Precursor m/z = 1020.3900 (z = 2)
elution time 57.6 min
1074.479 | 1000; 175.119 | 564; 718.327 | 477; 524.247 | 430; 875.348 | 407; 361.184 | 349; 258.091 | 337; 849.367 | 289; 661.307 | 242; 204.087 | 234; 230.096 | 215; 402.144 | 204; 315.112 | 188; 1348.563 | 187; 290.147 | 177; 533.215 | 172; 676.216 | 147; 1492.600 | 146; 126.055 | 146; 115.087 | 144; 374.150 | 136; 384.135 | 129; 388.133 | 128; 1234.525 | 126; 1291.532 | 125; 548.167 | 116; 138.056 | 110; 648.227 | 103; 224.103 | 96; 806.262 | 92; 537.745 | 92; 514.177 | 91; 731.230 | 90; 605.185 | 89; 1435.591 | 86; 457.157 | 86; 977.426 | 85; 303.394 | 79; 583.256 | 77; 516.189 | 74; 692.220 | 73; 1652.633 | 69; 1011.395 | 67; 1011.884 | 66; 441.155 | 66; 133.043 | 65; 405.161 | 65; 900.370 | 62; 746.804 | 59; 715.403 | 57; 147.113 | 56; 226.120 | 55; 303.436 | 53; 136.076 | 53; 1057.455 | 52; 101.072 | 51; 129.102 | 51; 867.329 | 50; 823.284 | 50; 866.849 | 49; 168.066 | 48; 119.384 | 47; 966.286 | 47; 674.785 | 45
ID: C[+39.9949]FPC[+57.0215]GSGGC[+57.0215]PQMGHYADR - likely, 75%
What each peak is:
175.119  y1
290.147  y2
361.184  y3
524.247  y4
661.307  y5
718.327  y6
849.367  y7
977.426  y8
1074.479  y9
537.745  y9^2
1234.525  y10
1291.532  y11
1348.563  y12
674.785  y12^2
1435.591  y13
1492.600  y14
746.804  y14^2
1652.633  y15
875.348  y16^2
388.133  b3
548.167  b4
605.185  b5
692.220  b6
806.262  b8
966.286  b9
1057.455  y9-NH3
731.230  b7-H2O
1011.884  precursor-NH3^2
226.120  internal-PQ
230.096  internal-PC[+57.0215]-CO
258.091  internal-PC[+57.0215]
315.112  internal-PC[+57.0215]G
402.144  internal-PC[+57.0215]GS
405.161  internal-FPC[+57.0215]
516.189  internal-PC[+57.0215]GSGG
101.072  immonium Q
133.043  immonium C(cam)
136.076  immonium Y

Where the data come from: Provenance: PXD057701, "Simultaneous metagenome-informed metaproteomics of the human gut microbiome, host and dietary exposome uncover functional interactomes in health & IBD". Species in the dataset: Homo sapiens and Mus musculus. Enzymatic digestion was performed using trypsin. The data were collected using HCD fragmentation.